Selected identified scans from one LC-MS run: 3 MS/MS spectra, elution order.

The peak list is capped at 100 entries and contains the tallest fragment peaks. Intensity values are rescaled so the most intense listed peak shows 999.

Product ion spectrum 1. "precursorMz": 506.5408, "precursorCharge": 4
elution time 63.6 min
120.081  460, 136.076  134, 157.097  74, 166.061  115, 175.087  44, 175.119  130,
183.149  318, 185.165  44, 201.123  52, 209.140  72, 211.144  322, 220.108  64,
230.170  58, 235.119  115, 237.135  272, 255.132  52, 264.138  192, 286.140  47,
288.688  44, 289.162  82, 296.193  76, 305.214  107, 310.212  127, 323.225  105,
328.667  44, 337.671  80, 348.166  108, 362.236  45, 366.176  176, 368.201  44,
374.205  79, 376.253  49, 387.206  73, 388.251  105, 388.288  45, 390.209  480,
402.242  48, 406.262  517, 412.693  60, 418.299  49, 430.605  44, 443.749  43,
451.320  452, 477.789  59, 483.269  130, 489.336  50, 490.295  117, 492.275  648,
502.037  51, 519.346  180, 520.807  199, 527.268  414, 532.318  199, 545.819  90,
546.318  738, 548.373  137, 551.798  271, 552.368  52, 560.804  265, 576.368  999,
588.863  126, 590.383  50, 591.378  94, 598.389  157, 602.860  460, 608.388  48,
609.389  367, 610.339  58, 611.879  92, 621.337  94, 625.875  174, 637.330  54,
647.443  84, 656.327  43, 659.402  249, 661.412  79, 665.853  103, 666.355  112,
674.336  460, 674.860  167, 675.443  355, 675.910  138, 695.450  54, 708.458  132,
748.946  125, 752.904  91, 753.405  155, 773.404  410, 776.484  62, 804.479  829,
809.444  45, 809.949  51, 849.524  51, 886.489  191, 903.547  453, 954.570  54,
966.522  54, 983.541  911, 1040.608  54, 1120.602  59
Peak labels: 120.081 -> imm(F); 157.097 -> int. GV; 175.119 -> y1; 183.149 -> int. PL-CO; 209.140 -> int. VH-CO; 211.144 -> int. PL; 235.119 -> int. HP; 237.135 -> int. VH; 255.132 -> y4-H2O++; 264.138 -> y4++; 286.140 -> int. GVE; 289.162 -> y2; 305.214 -> whole tag; 310.212 -> int. PLV; 328.667 -> y5-H2O++; 337.671 -> y5++; 348.166 -> int. EVH-H2O; 366.176 -> int. EVH; 374.205 -> y9+++; 387.206 -> y6++; 390.209 -> y3; 406.262 -> b1; 443.749 -> y7++; 483.269 -> y12+++; 492.275 -> y8++; 502.037 -> p-H2O++++; 519.346 -> b2; 520.807 -> b7++; 527.268 -> y4; 548.373 -> a3; 551.798 -> y9-H2O++; 560.804 -> y9++; 576.368 -> b3; 610.339 -> y10++; 625.875 -> b9++; 656.327 -> y5-H2O; 665.853 -> y11-H2O++; 666.355 -> y11-H2O++ isotope; 674.336 -> y5; 674.860 -> y11++; 748.946 -> b11++; 752.904 -> y13++; 753.405 -> y13++ isotope; 773.404 -> y6; 776.484 -> a5; 804.479 -> b5; 809.444 -> y14++; 809.949 -> y14++ isotope; 886.489 -> y7; 903.547 -> b6; 966.522 -> y8-NH3; 983.541 -> y8; 1040.608 -> b7; 1120.602 -> y9
Proposed peptides:
1. (+304.21)-TLGVEVHPLVFHTNR [99%]
PTMs: a TMTpro tag on the N-terminus
Share of listed intensity explained: 67%
Bonds covered: 14 of 14
Taxon: Mus musculus
Cleavage: one end was not made by the enzyme

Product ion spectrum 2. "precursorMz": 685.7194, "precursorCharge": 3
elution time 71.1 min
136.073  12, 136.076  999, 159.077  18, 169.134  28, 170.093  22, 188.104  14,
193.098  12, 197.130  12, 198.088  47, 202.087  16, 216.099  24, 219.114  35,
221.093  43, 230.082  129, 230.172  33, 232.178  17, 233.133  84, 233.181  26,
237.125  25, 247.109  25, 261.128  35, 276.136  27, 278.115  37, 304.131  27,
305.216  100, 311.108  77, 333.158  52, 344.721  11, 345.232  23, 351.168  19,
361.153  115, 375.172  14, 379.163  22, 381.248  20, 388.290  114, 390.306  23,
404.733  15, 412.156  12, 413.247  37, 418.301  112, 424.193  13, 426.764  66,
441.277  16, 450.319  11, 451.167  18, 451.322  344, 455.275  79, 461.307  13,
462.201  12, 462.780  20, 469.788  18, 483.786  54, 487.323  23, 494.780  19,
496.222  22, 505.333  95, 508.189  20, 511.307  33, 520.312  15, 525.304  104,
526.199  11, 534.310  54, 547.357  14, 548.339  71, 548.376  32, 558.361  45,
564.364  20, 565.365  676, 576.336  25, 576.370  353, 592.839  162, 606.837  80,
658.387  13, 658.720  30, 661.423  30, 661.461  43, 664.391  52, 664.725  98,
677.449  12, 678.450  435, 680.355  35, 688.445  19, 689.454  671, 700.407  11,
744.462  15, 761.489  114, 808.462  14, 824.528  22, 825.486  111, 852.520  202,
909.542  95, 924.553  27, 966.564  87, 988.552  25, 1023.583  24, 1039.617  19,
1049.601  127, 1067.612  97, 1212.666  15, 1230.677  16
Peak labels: 136.076 -> imm(Y); 159.077 -> int. SA; 193.098 -> int. YG-CO; 198.088 -> int. GGT-H2O; 216.099 -> int. GGT; 221.093 -> int. YG; 233.133 -> int. M(+15.99)L-CO; 261.128 -> int. M(+15.99)L; 278.115 -> int. YGG; 305.216 -> whole tag; 311.108 -> int. YM(+15.99); 375.172 -> int. M(+15.99)LN; 379.163 -> int. YGGT; 381.248 -> y4-CH4SO++; 390.306 -> a1; 404.733 -> y4-NH3++; 412.156 -> int. TYM(+15.99); 413.247 -> y4++; 418.301 -> b1; 424.193 -> int. YM(+15.99)L; 451.322 -> y1; 462.780 -> y5-CH4SO++; 487.323 -> b2-H2O; 494.780 -> y5++; 505.333 -> b2; 547.357 -> y2-H2O; 548.339 -> y2-NH3; 548.376 -> a3; 558.361 -> b3-H2O; 565.365 -> y2; 576.370 -> b3; 661.423 -> y3-NH3; 661.461 -> a4; 664.391 -> p-CH4SO+++; 664.725 -> p-CH4SO+++ isotope; 678.450 -> y3; 689.454 -> b4; 761.489 -> y4-CH4SO; 808.462 -> y4-NH3; 824.528 -> a5; 825.486 -> y4; 852.520 -> b5; 909.542 -> b6; 924.553 -> y5-CH4SO; 966.564 -> b7; 988.552 -> y5; 1039.617 -> a8; 1049.601 -> b8-H2O; 1067.612 -> b8; 1212.666 -> b9-H2O; 1230.677 -> b9
Proposed peptides:
1. (+304.21)-LSAIYGGTYM(+15.99)LNK(+304.21) [99%]
PTMs: a TMTpro tag on the N-terminus, oxidation on M10 and a TMTpro tag on K13
Share of listed intensity explained: 76%
Bonds covered: 12 of 12

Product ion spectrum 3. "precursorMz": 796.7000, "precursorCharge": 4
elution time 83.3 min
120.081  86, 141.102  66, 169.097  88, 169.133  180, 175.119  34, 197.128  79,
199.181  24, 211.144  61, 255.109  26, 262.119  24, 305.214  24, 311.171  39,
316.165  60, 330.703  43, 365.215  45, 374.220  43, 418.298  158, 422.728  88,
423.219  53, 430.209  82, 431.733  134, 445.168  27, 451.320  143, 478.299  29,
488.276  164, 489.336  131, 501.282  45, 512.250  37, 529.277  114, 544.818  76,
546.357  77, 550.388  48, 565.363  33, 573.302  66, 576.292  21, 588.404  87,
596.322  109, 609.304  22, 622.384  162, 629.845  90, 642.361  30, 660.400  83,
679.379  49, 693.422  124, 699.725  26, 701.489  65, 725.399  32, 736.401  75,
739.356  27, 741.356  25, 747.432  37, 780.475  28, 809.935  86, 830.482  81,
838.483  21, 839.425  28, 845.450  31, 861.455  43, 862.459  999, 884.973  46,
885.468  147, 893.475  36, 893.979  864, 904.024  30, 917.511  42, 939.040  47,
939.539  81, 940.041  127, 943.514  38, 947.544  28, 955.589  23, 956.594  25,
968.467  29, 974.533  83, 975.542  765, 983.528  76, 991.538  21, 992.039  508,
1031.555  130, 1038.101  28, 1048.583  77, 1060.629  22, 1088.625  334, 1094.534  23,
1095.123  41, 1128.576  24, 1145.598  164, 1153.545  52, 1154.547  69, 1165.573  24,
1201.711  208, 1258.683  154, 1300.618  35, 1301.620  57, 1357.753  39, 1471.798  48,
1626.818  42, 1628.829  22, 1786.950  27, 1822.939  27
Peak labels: 120.081 -> imm(F); 141.102 -> int. PA-CO; 169.097 -> int. PA; 169.133 -> int. PV-CO; 197.128 -> int. PV; 211.144 -> int. LP; 262.119 -> int. FN; 305.214 -> whole tag; 316.165 -> int. PAF; 365.215 -> int. PVPA; 418.298 -> b1; 430.209 -> int. PAFN; 451.320 -> y1; 489.336 -> b2; 529.277 -> int. PAFNV; 546.357 -> b3; 565.363 -> y2; 573.302 -> y9++; 596.322 -> y15+++; 622.384 -> y3; 629.845 -> y10++; 642.361 -> int. PAFNVI; 660.400 -> b4; 679.379 -> y11++; 693.422 -> y4; 736.401 -> y12++; 747.432 -> b5; 809.935 -> y13++; 830.482 -> y5; 845.450 -> y14++; 862.459 -> b6; 884.973 -> y15-H2O++; 885.468 -> y15-NH3++; 893.979 -> y15++; 917.511 -> y6; 943.514 -> y16++; 947.544 -> a7; 974.533 -> y7; 975.542 -> b7; 983.528 -> y17-NH3++; 992.039 -> y17++; 1031.555 -> y8; 1048.583 -> y18++; 1060.629 -> a8; 1088.625 -> b8; 1128.576 -> y9-NH3; 1145.598 -> y9; 1201.711 -> b9; 1258.683 -> y10; 1357.753 -> y11; 1471.798 -> y12; 1786.950 -> y15
Proposed peptides:
1. (+304.21)-LAGNSDLILPVPAFNVINGGSHAGNK(+304.21) [99%]
PTMs: a TMTpro tag on the N-terminus and a TMTpro tag on K26
Share of listed intensity explained: 77%
Bonds covered: 25 of 25
Taxon: Mus musculus
Cleavage: one end was not made by the enzyme

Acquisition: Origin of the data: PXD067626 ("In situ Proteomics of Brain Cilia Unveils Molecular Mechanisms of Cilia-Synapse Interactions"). Species: Mus musculus. The sample: extract: streptavidin-enriched biotinylated proteins; fraction: fraction 11. Cleavage enzyme: trypsin. Note that fragmentation was by HCD.